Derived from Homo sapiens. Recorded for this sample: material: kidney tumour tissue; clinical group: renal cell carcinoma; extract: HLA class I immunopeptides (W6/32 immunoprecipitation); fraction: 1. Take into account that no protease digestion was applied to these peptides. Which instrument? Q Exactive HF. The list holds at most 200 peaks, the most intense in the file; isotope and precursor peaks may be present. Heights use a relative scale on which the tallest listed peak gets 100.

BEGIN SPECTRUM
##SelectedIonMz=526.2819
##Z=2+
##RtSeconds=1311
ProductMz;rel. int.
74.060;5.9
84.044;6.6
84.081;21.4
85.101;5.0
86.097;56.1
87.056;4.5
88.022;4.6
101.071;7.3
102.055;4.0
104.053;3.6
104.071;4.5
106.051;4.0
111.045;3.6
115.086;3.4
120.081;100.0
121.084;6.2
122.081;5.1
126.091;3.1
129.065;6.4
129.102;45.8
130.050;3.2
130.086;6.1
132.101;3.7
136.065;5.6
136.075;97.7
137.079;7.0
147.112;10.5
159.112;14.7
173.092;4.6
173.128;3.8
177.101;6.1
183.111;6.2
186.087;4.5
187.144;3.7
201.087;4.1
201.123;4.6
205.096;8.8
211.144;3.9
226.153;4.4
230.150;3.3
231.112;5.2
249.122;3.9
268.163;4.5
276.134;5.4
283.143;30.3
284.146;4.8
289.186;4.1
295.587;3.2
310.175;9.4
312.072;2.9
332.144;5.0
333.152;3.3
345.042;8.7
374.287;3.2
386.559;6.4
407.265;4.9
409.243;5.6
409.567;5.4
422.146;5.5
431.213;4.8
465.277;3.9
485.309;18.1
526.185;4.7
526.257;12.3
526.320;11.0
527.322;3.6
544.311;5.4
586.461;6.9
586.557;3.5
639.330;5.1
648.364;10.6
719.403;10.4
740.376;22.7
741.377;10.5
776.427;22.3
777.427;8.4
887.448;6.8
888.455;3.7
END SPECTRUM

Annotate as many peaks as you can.
- 84.081: imm K-NH3
- 101.071: a2
- 120.081: imm F
- 121.084: imm F M+1
- 129.065: b2
- 129.102: y1-H2O
- 130.086: y1-NH3
- 136.075: imm Y
- 137.079: imm Y M+1
- 147.112: y1
- 177.101: int(GF-CO)
- 201.123: y2-NH3
- 205.096: int(GF)
- 268.163: int(PVA)
- 276.134: b3
- 289.186: y3
- 333.152: b4
- 485.309: y5
- 648.364: y6
- 719.403: y7
- 776.427: y8
- 777.427: y8 M+1

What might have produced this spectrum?
AGFGAYPVAAK (99%)

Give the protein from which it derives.
Membrane-bound acylglycerophosphatidylinositol O-acyltransferase MBOAT7 (MBOAT7, Q96N66), residues 259 to 269.

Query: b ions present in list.
b2, b3 and b4.

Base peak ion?
Assignment for m/z 120.081: imm F, i.e. the immonium ion of phenylalanine.